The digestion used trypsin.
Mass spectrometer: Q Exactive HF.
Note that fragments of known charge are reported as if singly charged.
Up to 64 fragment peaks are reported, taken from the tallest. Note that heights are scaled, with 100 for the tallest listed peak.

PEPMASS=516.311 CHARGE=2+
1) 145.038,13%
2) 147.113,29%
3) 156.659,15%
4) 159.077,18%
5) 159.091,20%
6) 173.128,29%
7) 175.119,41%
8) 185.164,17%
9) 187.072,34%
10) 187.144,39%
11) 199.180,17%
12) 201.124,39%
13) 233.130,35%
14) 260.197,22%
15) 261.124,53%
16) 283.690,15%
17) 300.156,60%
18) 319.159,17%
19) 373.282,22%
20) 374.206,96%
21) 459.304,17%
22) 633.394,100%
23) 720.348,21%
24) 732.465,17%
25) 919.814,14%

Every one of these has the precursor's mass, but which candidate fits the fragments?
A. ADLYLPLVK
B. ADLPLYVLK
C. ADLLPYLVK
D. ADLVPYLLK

Candidate D, ADLVPYLLK.

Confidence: very high
Identified fragments: 147.113 -> y1 | 159.077 -> a2 | 187.072 -> b2 | 260.197 -> y2 | 300.156 -> b3 | 373.282 -> y3 | 374.206 -> int PYL | 633.394 -> y5 | 732.465 -> y6